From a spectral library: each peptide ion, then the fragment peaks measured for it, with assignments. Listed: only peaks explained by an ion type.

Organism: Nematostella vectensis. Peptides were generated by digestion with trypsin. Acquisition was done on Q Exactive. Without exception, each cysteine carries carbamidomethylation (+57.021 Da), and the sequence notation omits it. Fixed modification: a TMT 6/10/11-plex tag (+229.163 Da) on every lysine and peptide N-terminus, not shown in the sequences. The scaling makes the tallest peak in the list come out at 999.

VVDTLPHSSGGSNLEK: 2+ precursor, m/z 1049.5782
110.071 48 imm H
230.170 999 intact tag
235.118 190 int PH
301.243 290 a(1)
329.237 544 b(1)
376.275 418 y(1)
428.306 198 b(2)
505.316 159 y(2)
543.333 883 b(3)
616.387 68 a(4)
618.403 56 y(3)
626.369 98 b(4)-H2O
644.380 712 b(4)
729.469 214 a(5)
732.445 67 y(4)
739.455 179 b(5)-H2O
757.463 663 b(5)
819.476 57 y(5)
876.496 70 y(6)
933.516 107 y(7)
991.575 79 b(7)
1020.549 179 y(8)
1107.584 245 y(9)
1244.640 101 y(10)
1323.687 95 y(11)-H2O
1341.691 709 y(11)
1555.824 74 y(13)
Match probability: 99%